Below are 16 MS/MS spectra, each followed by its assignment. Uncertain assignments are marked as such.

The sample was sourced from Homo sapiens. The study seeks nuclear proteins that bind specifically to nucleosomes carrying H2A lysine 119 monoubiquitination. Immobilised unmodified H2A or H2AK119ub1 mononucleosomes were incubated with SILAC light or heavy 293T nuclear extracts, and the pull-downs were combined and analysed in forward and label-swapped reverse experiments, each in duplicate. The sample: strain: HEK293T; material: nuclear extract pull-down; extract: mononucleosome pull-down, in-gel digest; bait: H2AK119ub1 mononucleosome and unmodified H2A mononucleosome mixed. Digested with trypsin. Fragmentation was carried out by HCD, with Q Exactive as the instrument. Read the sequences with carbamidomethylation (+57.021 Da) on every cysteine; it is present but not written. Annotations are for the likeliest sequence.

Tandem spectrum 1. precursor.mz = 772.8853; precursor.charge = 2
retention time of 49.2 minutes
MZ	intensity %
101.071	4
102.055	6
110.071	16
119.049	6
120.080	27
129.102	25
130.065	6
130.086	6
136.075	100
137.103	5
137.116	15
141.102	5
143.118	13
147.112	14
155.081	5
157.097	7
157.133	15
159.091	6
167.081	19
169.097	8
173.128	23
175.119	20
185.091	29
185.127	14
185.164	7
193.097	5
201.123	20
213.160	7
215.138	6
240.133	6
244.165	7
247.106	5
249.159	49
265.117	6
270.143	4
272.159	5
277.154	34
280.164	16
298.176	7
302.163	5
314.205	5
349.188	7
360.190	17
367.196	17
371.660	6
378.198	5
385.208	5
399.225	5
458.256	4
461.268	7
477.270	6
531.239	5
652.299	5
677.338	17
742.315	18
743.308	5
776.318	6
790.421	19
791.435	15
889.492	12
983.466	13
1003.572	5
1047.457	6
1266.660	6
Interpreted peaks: nothing assigned
Matches: unidentified

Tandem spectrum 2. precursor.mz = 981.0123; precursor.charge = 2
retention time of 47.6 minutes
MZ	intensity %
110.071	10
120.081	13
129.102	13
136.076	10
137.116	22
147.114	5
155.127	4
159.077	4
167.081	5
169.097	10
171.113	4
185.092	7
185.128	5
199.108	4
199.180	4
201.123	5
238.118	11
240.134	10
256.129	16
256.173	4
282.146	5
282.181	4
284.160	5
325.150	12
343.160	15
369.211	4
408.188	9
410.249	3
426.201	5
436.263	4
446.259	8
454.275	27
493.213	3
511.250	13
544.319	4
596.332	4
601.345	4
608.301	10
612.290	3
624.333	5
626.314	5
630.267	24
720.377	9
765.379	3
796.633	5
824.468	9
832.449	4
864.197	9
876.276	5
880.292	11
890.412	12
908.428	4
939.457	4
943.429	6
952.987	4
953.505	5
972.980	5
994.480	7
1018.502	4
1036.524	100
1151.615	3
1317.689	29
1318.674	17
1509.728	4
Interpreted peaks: 147.114 is y1 +K, 493.213 is y4 +CAD, 630.267 is y5 +H, 939.457 is y8 +PLV, 1036.524 is y9 +P, 1317.689 is y12 +PAI, 201.123 is b2 +LS, 129.102 is y1-H2O, 1018.502 is y9-H2O, 284.160 is b3-H2O, 626.314 is b7-H2O, 238.118 is int PSA-H2O, 256.129 is int PSA, 282.181 is int PAI, 343.160 is int PSAS, 369.211 is int SPAI, 511.250 is int PSASPA, 110.071 is Imm-H
Matches:
1. LSTPSASPAIPPLVHCADK (0.90)
PTMs: only the fixed ones | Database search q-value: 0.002

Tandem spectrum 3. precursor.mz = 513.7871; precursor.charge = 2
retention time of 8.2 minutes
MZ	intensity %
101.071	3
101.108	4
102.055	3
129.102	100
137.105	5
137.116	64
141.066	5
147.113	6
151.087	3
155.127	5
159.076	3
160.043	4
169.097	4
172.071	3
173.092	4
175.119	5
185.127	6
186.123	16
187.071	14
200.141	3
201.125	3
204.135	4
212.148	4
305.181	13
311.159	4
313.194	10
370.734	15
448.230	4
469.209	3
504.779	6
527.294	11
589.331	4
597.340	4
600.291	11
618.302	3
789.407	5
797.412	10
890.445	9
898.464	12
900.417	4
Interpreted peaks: nothing assigned
Matches: no peptide assigned

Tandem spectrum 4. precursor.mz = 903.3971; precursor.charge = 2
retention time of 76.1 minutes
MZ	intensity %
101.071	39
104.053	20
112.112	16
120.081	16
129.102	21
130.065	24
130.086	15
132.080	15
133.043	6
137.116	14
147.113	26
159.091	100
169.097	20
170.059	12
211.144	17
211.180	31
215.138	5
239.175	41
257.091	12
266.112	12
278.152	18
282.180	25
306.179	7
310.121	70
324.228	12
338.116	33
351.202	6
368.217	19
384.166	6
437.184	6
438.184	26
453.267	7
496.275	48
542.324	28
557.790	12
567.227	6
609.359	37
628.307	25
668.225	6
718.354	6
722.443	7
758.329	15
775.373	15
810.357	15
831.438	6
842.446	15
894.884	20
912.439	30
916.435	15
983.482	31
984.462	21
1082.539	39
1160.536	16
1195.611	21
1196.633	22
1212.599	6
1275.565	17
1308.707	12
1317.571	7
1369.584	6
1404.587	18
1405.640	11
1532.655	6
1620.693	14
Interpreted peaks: nothing assigned
Matches: no confident match

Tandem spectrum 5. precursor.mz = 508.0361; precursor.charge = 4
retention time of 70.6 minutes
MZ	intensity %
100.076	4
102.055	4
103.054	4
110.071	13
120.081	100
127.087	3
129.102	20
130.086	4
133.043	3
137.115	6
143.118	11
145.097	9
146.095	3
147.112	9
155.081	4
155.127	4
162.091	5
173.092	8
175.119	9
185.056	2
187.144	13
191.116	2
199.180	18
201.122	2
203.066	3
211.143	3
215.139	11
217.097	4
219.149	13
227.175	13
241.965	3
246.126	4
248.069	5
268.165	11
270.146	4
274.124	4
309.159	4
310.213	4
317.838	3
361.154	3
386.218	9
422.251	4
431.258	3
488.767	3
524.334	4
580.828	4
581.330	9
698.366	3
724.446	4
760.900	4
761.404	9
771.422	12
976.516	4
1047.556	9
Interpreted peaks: nothing assigned
Matches: not identified

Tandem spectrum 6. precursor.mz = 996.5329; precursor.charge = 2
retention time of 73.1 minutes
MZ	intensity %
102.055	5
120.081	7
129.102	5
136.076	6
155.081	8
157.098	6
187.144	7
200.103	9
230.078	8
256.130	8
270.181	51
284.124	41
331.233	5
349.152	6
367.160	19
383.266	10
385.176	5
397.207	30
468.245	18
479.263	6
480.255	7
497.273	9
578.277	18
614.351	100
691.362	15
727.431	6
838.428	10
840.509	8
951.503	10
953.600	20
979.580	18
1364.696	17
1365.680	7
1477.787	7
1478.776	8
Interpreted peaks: 578.277 is y5, 691.362 is y6 +L, 838.428 is y7 +F, 951.503 is y8 +I, 1364.696 is y12, 1477.787 is y13 +I, 200.103 is b2 +QA, 129.102 is y1-H2O, 284.124 is b3-NH3, 385.176 is b4-NH3, 497.273 is b5-H2O, 120.081 is Imm-F
Matches:
1. QATTIIADNIIFLSDQTK (0.90)
PTMs: none | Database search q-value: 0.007

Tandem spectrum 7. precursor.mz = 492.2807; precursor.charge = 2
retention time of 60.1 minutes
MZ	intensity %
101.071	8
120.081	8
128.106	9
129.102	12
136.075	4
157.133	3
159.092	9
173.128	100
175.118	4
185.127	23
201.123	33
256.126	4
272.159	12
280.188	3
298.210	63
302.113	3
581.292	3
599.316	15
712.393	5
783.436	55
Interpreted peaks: 599.316 is y5, 712.393 is y6 +L, 783.436 is y7 +A, 201.123 is b2 +LS, 272.159 is b3 +A, 129.102 is y1-H2O, 173.128 is a2, 157.133 is int AL-CO, 185.127 is int AL, 298.210 is int ALL
Matches:
1. LSALLSHDK (0.60)
2. other (0.40)

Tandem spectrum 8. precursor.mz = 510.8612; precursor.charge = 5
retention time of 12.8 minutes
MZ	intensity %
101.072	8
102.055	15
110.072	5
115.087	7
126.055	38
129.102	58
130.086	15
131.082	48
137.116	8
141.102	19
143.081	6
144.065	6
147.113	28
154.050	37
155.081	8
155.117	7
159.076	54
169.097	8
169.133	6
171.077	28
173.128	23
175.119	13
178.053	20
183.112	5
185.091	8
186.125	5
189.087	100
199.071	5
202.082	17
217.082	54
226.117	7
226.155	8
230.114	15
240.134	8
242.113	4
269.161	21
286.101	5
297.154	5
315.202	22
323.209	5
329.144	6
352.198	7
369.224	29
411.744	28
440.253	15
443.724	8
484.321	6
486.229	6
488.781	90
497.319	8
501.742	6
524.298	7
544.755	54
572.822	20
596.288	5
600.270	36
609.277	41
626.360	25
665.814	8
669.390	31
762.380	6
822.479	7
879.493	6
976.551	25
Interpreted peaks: 175.119 is y1 +R, 369.224 is y3 +PP, 497.319 is y4 +K, 626.360 is y5 +E, 822.479 is y7 +PV, 411.744 is y7++, 879.493 is y8 +G, 440.253 is y8++, 976.551 is y9 +P, 488.781 is y9++, 524.298 is y10++ +A, 572.822 is y11++ +P, 217.082 is b2 +SE, 352.198 is y3-NH3, 199.071 is b2-H2O, 286.101 is b3-H2O, 189.087 is a2, 226.117 is int APG, 230.114 is int SAA, 297.154 is int QPA, 323.209 is int KPP, 101.072 is Imm-Q, 102.055 is Imm-E
Matches:
1. SESAASSTGKEDKQPAPGPVEKPPR (0.90)
PTMs: none | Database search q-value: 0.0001

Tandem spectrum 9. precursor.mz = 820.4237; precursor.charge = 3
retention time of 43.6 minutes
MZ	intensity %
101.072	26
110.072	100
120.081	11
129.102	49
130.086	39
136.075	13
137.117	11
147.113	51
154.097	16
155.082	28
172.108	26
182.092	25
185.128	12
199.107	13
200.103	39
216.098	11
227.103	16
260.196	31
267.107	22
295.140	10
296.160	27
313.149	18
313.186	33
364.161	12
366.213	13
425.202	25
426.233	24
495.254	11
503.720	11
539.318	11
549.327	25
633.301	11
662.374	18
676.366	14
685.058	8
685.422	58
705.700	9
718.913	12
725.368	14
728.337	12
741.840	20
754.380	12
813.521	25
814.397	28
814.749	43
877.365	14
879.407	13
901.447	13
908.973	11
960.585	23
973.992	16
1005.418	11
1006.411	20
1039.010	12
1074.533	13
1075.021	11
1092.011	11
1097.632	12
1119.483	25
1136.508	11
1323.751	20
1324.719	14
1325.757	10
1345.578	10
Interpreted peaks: 147.113 is y1 +K, 260.196 is y2 +I, 685.422 is y6, 813.521 is y7 +K, 960.585 is y8 +F, 1097.632 is y9 +H, 549.327 is y9++, 1323.751 is y11 +PE, 662.374 is y11++, 718.913 is y12++ +L, 973.992 is y16++, 200.103 is b2 +QA, 313.186 is b3 +L, 1136.508 is b10, 129.102 is y1-H2O, 130.086 is y1-NH3, 182.092 is b2-H2O, 296.160 is b3-NH3, 366.213 is b4-H2O, 495.254 is b5-H2O, 633.301 is b6-NH3, 877.365 is b8-NH3, 1005.418 is b9-H2O, 1006.411 is b9-NH3, 1119.483 is b10-NH3, 1345.578 is b12-NH3, 879.407 is b15-NH3++, 1092.011 is b19-NH3++, 101.072 is a1, 172.108 is a2, 814.749 is precursor-NH3+++, 185.128 is int AL, 199.107 is int PE-CO, 216.098 is int SQ, 227.103 is int PE, 267.107 is int EH, 295.140 is int PSQ-H2O, 313.149 is int PSQ, 364.161 is int PEH, 426.233 is int PSQL, 539.318 is int PSQLI, 110.072 is Imm-H, 120.081 is Imm-F
Matches:
1. QALAEHEDELPEHFKPSQLIK (0.99)
PTMs: none | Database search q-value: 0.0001

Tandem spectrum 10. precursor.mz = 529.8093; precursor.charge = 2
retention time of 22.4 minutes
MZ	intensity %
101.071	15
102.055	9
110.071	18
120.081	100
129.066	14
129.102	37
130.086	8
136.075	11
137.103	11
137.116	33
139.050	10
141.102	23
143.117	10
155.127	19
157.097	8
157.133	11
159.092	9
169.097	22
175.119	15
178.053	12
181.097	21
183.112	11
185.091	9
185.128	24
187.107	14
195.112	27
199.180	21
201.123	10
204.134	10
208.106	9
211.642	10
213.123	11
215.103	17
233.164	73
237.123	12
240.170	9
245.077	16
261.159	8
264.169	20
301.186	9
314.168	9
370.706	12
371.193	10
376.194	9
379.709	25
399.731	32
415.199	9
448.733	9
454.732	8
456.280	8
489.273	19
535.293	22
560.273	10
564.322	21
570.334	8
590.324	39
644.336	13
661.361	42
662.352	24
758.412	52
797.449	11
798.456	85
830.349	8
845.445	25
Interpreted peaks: nothing assigned
Matches: unidentified

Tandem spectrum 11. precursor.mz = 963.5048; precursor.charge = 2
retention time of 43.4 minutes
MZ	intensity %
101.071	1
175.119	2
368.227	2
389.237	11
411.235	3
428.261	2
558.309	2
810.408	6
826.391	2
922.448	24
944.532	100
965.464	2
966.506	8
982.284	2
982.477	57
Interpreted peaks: nothing assigned
Matches: not identified

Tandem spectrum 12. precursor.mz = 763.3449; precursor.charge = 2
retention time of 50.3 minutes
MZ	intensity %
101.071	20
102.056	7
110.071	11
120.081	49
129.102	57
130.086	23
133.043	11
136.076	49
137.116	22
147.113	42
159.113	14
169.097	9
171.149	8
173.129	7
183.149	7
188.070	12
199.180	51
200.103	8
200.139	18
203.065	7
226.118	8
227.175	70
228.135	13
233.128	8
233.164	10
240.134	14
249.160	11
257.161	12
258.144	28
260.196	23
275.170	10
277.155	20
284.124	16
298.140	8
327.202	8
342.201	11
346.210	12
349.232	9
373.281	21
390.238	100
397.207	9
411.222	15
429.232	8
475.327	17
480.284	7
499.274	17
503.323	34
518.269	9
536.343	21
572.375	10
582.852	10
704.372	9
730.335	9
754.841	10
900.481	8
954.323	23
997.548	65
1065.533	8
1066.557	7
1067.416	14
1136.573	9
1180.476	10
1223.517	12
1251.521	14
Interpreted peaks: nothing assigned
Matches: no peptide assigned

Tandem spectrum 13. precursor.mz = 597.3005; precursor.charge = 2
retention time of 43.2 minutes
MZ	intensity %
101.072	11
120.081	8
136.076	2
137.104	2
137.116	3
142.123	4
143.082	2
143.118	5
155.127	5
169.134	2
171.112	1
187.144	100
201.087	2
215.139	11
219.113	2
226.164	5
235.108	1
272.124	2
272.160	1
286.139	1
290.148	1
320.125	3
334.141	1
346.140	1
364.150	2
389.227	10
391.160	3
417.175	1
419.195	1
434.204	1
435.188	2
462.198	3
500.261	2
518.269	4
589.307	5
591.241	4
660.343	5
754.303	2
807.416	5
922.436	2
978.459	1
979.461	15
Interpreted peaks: nothing assigned
Matches: no confident match

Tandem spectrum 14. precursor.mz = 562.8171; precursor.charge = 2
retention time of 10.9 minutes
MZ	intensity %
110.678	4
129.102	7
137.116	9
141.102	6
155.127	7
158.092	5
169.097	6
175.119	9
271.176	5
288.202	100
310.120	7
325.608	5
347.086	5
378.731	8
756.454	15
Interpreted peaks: 175.119 is y1 +R, 288.202 is y2 +L, 169.097 is b2 +AP, 158.092 is y1-NH3, 271.176 is y2-NH3, 141.102 is a2
Matches:
1. APPACLQVLR (0.35)
2. other (0.65)

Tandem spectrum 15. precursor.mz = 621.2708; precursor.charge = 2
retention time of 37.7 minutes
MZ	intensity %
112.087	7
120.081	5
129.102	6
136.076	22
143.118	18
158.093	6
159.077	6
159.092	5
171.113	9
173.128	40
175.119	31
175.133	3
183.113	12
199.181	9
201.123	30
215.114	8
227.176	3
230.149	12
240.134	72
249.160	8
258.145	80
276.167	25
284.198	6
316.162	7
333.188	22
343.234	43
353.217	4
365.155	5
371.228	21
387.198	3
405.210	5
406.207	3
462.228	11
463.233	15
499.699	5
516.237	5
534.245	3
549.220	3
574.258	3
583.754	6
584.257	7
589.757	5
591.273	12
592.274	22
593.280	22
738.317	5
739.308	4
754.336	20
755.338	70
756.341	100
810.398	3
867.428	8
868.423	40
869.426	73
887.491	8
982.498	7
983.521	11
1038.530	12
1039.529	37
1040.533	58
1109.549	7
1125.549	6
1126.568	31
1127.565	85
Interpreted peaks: nothing assigned
Matches: unknown

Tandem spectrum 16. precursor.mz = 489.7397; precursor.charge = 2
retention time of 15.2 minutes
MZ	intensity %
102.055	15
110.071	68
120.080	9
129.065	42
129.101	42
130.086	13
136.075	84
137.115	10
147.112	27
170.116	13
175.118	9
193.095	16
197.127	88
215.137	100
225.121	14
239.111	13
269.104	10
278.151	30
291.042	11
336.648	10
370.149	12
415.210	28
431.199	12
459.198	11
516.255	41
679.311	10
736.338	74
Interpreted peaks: 147.112 is y1 +K, 278.151 is y2 +M, 415.210 is y3 +H, 516.255 is y4 +T, 679.311 is y5 +Y, 736.338 is y6 +G, 129.101 is y1-H2O, 130.086 is y1-NH3, 225.121 is b2-H2O, 102.055 is a1, 215.137 is a2, 239.111 is int TH, 269.104 is int HM, 370.149 is int THM, 110.071 is Imm-H, 136.075 is Imm-Y
Matches:
1. EIGYTHMK (0.98)
PTMs: none | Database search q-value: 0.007